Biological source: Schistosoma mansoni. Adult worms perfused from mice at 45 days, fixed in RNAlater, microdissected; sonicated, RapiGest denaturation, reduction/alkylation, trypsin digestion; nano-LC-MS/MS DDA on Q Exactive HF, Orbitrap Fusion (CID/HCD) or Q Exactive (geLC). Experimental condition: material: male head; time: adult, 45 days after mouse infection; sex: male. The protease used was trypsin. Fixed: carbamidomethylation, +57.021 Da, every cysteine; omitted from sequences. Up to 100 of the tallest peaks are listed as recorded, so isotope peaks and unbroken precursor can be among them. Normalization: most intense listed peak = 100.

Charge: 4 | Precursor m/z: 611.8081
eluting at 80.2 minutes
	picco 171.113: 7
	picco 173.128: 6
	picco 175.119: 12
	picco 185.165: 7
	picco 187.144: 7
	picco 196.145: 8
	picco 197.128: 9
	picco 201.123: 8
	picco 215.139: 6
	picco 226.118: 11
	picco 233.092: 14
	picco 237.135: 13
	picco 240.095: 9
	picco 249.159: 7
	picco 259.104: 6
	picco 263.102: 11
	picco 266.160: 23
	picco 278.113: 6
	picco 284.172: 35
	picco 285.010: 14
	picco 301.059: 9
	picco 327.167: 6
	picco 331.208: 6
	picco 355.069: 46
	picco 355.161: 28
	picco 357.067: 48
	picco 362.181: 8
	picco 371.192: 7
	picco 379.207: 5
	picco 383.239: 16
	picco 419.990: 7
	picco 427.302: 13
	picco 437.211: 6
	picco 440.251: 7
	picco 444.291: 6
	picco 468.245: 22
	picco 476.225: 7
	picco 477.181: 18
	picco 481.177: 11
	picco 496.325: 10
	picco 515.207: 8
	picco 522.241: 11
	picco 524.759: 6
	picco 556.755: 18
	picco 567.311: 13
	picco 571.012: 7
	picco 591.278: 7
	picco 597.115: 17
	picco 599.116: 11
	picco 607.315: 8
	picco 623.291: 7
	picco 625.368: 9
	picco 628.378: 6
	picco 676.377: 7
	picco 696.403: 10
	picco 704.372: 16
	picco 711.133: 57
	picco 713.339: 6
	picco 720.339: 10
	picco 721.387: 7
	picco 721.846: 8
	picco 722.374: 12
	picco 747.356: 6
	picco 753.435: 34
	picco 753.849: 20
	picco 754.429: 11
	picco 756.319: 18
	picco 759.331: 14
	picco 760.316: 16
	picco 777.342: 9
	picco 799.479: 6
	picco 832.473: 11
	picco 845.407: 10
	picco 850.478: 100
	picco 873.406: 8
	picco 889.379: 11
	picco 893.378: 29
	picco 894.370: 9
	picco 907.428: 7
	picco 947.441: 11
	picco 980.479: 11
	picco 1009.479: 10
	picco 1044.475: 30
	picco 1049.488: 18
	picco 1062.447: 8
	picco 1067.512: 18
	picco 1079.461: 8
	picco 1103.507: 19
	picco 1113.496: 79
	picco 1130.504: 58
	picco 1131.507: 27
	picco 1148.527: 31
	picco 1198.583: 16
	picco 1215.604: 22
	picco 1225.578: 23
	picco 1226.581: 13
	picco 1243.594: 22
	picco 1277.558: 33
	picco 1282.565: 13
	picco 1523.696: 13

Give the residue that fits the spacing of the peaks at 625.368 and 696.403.
For a gap of 71.035, the match is alanine (A), with residue mass 71.037.

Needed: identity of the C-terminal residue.
K, that is, lysine.

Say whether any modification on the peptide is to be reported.
Yes. To be listed: oxidation on M5.

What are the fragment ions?
| m/z | ion |
|---|---|
| 284.172 | y2 +HK |
| 383.239 | y3 +V |
| 496.325 | y4 +I |
| 625.368 | y5 +E |
| 696.403 | y6 +A |
| 753.435 | y7 +G |
| 850.478 | y8 +P |
| 379.207 | b3 +QIH |
| 777.342 | b6 +NM(ox)H |
| 947.441 | b8 +IG |
| 1148.527 | b10 +NS |
| 1523.696 | b13 +LFD |
| 266.160 | y2-H2O |
| 832.473 | y8-H2O |
| 362.181 | b3-NH3 |
| 476.225 | b4-NH3 |
| 759.331 | b6-H2O |
| 760.316 | b6-NH3 |
| 873.406 | b7-NH3 |
| 437.211 | b7-NH3 2+ |
| 1044.475 | b9-NH3 |
| 522.241 | b9-H2O 2+ |
| 1130.504 | b10-H2O |
| 1243.594 | b11-H2O |
| 753.849 | b13-NH3 2+ |
| 607.315 | prec-H2O 4+ |
| 226.118 | APG internal |
| 259.104 | GNS internal |
| 355.161 | PGAE internal |
| 371.192 | GAEI internal |
| 468.245 | PGAEI internal |
| 567.311 | PGAEIV internal |
| 1131.507 | b10-H2O iso1 |

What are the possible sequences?
QIHNM(ox)HIGNSLFDAPGAEIVHK (0.99)

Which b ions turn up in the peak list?
b3, b6, b8, b10 and b13.

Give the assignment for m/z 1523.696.
m/z 1523.696, ion b13, the first 13 residues (QIHNMHIGNSLFD), charge 1+.

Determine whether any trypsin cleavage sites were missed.
None present.

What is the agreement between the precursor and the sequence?
Compared with the calculated m/z (611.8089), the error amounts to -1.4 ppm.